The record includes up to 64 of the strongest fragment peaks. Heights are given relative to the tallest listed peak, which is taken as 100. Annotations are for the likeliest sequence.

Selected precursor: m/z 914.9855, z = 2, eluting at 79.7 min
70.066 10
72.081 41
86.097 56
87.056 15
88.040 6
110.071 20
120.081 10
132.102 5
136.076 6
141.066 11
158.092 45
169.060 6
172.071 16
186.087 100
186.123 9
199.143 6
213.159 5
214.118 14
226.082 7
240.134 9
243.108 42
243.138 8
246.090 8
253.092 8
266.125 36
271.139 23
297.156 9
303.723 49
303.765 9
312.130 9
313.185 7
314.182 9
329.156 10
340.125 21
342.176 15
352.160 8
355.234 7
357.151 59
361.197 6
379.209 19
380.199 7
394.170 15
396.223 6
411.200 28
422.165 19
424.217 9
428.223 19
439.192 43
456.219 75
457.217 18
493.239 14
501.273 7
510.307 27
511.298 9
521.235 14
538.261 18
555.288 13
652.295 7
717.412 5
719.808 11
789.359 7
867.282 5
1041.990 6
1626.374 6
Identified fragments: immonium V (72.081), immonium L/I (86.097), a1 (87.056), immonium D (88.040), immonium H (110.071), immonium F (120.081), y1 (132.102), a2 (158.092), b2-NH3 (169.060), int GN (172.071), b2 (186.087), int NV-CO (186.123), int VV (199.143), int VL (213.159), int NV (214.118), b3-NH3 (226.082), b3 (243.108), int HQ (266.125), int GNV (271.139), int NVV (313.185), a4 (329.156), b4-NH3 (340.125), int AGNV (342.176), y3-H2O (355.234), b4 (357.151), int IHQ (379.209), a5 (428.223), b5-NH3 (439.192), b5 (456.219), y4 (510.307), b6-NH3 (538.261), b6 (555.288)
Peptide: NAGNVVLFFDEIHQIL (confidence 0.90)
Mods: none
Elemental formula: C85H129N21O24
Theoretical neutral mass: 1827.9519 Da
Precursor error: +2.5 ppm
Intensity explained: 69%
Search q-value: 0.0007
Organism: Fructobacillus tropaeoli
Neutral mass: 1827.956 Da
Residues whose order the peaks leave open: N1-A2, L7-I12, H13-I15

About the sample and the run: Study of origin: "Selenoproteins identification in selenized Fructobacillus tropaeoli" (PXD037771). The biological source of the sample is Fructobacillus tropaeoli. Recorded for this sample: strain: CRL 2034; material: cell-free extract; medium: MRSf; time: 24 h growth; extract: size-exclusion chromatography selenium peak fraction, trypsin digest. Proteins were cut into peptides with trypsin. Fragment spectra were generated by HCD and measured on Q Exactive HF.